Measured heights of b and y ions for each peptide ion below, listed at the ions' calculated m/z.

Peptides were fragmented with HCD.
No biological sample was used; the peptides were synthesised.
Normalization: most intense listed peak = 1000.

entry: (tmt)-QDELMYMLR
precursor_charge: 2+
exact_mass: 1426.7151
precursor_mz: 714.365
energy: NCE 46
Mz: [175.119,288.203,358.229,419.243,473.256,582.307,602.298,713.347,715.382,826.431,846.423,955.474,1009.486,1070.501]
rel: [780,110,180,80,550,90,1000,60,870,100,470,170,80,50]
ion: ["y1","y2","b1","y3","b2","y4","b3","y5","b4","y6","b5","y7","b6","y8"]

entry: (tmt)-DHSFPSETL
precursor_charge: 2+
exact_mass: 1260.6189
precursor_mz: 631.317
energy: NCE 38
Mz: [132.102,233.150,345.197,358.682,362.192,407.208,450.724,482.256,515.246,546.277,569.288,716.357,813.409,900.441,1029.484]
rel: [180,280,240,210,10,40,80,340,50,110,760,1000,30,50,50]
ion: ["y1","y2","b1","b4 2+","y3","b5 2+","b6 2+","b2","b7 2+","y5","b3","b4","b5","b6","b7"]

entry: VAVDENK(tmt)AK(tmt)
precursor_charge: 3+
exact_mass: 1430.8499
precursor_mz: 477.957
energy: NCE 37
Mz: [171.113,376.276,402.789,447.313,459.810,524.332,581.845,631.379,666.898]
rel: [500,200,140,320,360,570,1000,560,460]
ion: ["b2","y1","y3 2+","y2","y4 2+","y5 2+","y6 2+","y7 2+","y8 2+"]

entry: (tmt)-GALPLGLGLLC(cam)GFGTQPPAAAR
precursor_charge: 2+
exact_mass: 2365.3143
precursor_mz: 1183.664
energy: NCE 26
Mz: [175.119,246.156,287.192,317.193,358.229,388.230,471.313,485.283,568.366,582.336,681.450,710.394,738.471,811.442,851.555,868.464,908.577,948.512,1005.054,1015.532,1021.661,1072.553,1134.745,1232.584,1345.668,1458.752,1498.865,1515.774,1628.858,1896.016]
rel: [90,40,30,50,180,10,1000,40,30,510,170,40,90,20,190,70,40,170,40,20,90,70,90,90,50,10,10,70,10,70]
ion: ["y1","y2","b1","y3","b2","y4","b3","y5","b4","y6","b5","y7","b6","y8","b7","y9","b8","y19 2+","y20 2+","y10","b9","y11","b10","y12","y13","y14","b13","y15","y16","y19"]

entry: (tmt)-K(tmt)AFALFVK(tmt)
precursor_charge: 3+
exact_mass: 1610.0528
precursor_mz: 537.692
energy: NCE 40
Mz: [294.218,311.710,329.736,376.276,403.270,403.771,438.789,475.344,495.331,568.865,587.428,618.399,622.413,658.465,735.497,805.534,806.534,876.571,953.602,989.655,1024.639,1136.723,1235.792]
rel: [160,20,300,530,780,260,1000,530,760,430,60,120,490,40,190,70,150,90,50,70,60,50,20]
ion: ["b1 2+","y3 2+","b2 2+","y1","b3 2+","y5 2+","b4 2+","y2","b5 2+","b6 2+","b1","b7 2+","y3","b2","y4","b3","y5","b4","y6","b5","y7","b6","b7"]

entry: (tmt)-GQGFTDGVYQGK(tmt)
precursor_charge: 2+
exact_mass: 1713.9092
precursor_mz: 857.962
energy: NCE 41
Mz: [287.192,376.276,415.250,433.297,472.272,561.356,619.340,720.388,724.419,823.488,835.415,880.509,892.436,991.505,995.536,1154.568,1282.627,1339.648]
rel: [500,1000,410,640,420,320,350,160,390,40,810,350,600,240,90,110,50,30]
ion: ["b1","y1","b2","y2","b3","y3","b4","b5","y4","y5","b6","y6","b7","b8","y7","b9","b10","b11"]

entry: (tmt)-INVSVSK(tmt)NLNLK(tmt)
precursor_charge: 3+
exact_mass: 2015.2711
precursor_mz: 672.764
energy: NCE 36
Mz: [343.254,376.276,457.297,489.360,556.366,593.882,594.397,603.403,637.913,643.398,650.903,687.448,707.445,716.487,730.964,742.466,764.467,780.498,821.009,829.498,830.530,837.519]
rel: [790,790,500,550,320,220,160,420,270,280,400,110,210,310,380,250,420,260,250,210,410,1000]
ion: ["b1","y1","b2","y2","b3","b7 2+","y6 2+","y3","y7 2+","b4","b8 2+","y8 2+","b9 2+","y4","y9 2+","b5","b10 2+","y10 2+","b11 2+","b6","y5","y11 2+"]

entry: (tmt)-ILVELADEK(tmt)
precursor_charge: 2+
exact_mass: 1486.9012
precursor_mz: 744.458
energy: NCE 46
Mz: [343.254,376.276,456.338,505.318,555.407,620.345,684.449,691.382,797.533,804.466,868.570,933.509,983.597,1032.578,1145.661]
rel: [1000,250,690,320,260,80,280,80,40,50,10,30,20,20,10]
ion: ["b1","y1","b2","y2","b3","y3","b4","y4","b5","y5","b6","y6","b7","y7","y8"]

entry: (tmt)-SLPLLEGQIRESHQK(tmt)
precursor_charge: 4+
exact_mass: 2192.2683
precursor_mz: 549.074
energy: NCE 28
Mz: [252.671,321.200,364.716,376.276,430.286,437.916,480.930,504.334,507.288,518.625,563.830,563.988,588.670,606.674,627.859,640.423,656.370,720.891,733.432,753.507,776.948,777.433,845.478,882.550]
rel: [37,37,185,370,593,222,222,259,111,296,148,111,74,185,148,852,852,1000,222,185,148,444,148,37]
ion: ["y2 2+","y3 2+","y4 2+","y1","b2","y9 3+","y10 3+","y2","y6 2+","y11 3+","y7 2+","b13 3+","y13 3+","b14 3+","y8 2+","b4","y9 2+","y10 2+","b11 2+","b5","b12 2+","y11 2+","b13 2+","b6"]

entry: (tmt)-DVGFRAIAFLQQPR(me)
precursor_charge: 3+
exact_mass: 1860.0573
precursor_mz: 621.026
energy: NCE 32
Mz: [189.135,286.187,345.197,402.732,414.246,444.266,494.793,501.287,529.311,530.311,542.305,603.845,607.362,648.355,655.389,660.387,709.407,724.417,758.941,788.446,802.457,873.494,986.578,1057.615]
rel: [300,260,630,770,100,120,180,240,110,180,290,530,100,150,340,470,250,650,1000,800,420,400,190,230]
ion: ["y1","y2","b1","b5 2+","y3","b2","b7 2+","b3","y9 2+","b8 2+","y4","b9 2+","y10 2+","b4","y5","b10 2+","y12 2+","b11 2+","y13 2+","b12 2+","y6","y7","y8","y9"]

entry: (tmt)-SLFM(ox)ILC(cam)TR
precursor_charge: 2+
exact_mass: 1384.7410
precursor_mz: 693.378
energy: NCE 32
Mz: [175.119,276.167,317.202,430.286,436.197,549.281,577.355,662.365,724.390,809.401,837.474,950.558,956.469,1069.553,1110.589,1211.637]
rel: [846,275,890,1000,198,253,692,725,670,154,648,659,363,253,231,143]
ion: ["y1","y2","b1","b2","y3","y4","b3","y5","b4","y6","b5","b6","y7","y8","b7","b8"]

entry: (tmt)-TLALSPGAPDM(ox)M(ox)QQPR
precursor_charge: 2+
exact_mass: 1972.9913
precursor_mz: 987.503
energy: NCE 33
Mz: [175.119,272.172,331.218,400.230,444.302,515.339,517.723,528.289,628.423,630.279,675.324,715.455,812.508,822.360,869.529,940.567,1034.439,1152.646,1162.498,1259.551,1346.583,1459.667,1530.704]
rel: [30,120,370,30,440,860,20,40,900,20,20,1000,10,90,90,280,60,150,20,90,40,20,10]
ion: ["y1","y2","b1","y3","b2","b3","y8 2+","y4","b4","y11 2+","y5","b5","b6","y6","b7","b8","y8","b10","y10","y11","y12","y13","y14"]

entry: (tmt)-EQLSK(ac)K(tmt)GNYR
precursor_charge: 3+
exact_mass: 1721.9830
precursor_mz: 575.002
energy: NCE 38
Mz: [175.119,338.182,359.213,433.756,452.225,487.271,509.247,518.809,562.325,600.355,607.879,618.867,636.390,682.896,687.387,693.411,774.943,857.493,866.505]
rel: [930,150,530,160,70,640,260,90,370,330,700,280,220,650,220,1000,710,110,70]
ion: ["y1","y2","b1","y5 2+","y3","b2","y4","y6 2+","y7 2+","b3","b6 2+","y8 2+","b7 2+","y9 2+","b4","b8 2+","b9 2+","b5","y5"]